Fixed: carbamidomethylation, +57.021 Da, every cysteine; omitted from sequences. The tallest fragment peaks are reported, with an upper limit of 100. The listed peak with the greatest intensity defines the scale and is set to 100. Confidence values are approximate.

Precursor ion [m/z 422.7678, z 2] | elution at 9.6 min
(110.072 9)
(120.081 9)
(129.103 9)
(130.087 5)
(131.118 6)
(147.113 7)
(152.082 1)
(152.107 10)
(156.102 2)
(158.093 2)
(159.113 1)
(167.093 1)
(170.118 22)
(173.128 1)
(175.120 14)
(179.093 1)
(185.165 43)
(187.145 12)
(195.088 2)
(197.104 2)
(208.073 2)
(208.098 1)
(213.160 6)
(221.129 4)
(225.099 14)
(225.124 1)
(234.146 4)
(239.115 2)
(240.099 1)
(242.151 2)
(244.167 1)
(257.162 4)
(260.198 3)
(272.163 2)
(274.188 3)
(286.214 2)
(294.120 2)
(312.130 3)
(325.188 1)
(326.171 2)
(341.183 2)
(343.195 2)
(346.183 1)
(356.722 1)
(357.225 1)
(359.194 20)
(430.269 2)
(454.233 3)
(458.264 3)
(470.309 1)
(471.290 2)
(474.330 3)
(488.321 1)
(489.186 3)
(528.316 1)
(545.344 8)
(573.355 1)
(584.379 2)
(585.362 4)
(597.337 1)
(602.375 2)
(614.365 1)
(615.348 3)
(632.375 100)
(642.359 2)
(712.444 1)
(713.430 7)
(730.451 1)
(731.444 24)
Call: IVSGK(hib)VR (0.90)
Modified residues: hydroxyisobutyrylation on K5
Molecular formula: C37H69N11O11
Error: +3.8 ppm
Share of listed intensity explained: 59%
Bonds covered: 6 of 6
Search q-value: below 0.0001
Stretches of unproven order: none
Marked peaks: y1+ at 175.120; y2+ at 274.188; y3+ at 488.321; y4+ at 545.344; y5+ at 632.375; y6+ at 731.444; b2+ at 213.160; y1-NH3+ at 158.093; y2-NH3+ at 257.162; y3-H2O+ at 470.309; y3-NH3+ at 471.290; y4-NH3+ at 528.316; y5-H2O+ at 614.365; y5-NH3+ at 615.348; y6-H2O+ at 713.430; a2+ at 185.165; internal GK(hib)-CO at 244.167; internal GK(hib) at 272.163; internal SGK(hib)-H2O at 341.183; internal SGK(hib) at 359.194; internal VSGK(hib) at 458.264

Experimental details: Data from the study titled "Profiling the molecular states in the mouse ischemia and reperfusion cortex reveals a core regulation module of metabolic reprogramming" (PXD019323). Species: Mus musculus. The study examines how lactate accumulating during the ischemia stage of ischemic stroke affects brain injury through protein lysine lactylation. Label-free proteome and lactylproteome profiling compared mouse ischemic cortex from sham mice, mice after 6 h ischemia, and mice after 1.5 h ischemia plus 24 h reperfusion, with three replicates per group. Cleavage enzyme: trypsin. Tandem mass spectra were obtained on Q Exactive Plus by means of HCD fragmentation.